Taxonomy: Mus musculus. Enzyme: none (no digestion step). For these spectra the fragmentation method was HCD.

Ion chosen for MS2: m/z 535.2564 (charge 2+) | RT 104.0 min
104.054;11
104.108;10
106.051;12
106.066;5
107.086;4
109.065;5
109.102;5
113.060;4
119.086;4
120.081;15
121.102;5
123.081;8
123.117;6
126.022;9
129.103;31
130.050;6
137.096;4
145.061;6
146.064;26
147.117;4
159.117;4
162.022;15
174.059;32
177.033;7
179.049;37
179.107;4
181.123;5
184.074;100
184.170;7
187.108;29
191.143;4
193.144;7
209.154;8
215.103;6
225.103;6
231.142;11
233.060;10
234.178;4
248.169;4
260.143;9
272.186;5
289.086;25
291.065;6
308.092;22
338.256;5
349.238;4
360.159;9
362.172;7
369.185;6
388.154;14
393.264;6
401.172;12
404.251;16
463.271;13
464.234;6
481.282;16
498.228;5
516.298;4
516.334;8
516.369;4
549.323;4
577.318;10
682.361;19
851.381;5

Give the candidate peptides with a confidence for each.
* [Acetyl]-MDVFMKGLS [0.99]

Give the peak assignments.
{"106.051": "y1", "404.251": "y4", "682.361": "y6", "174.059": "b1", "289.086": "b2", "388.154": "b3", "851.381": "b7", "146.064": "a1", "360.159": "a3", "362.172": "int. DVF", "464.234": "int. FMKG", "104.054": "imm(M)", "120.081": "imm(F)"}

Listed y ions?
y1, y4 and y6.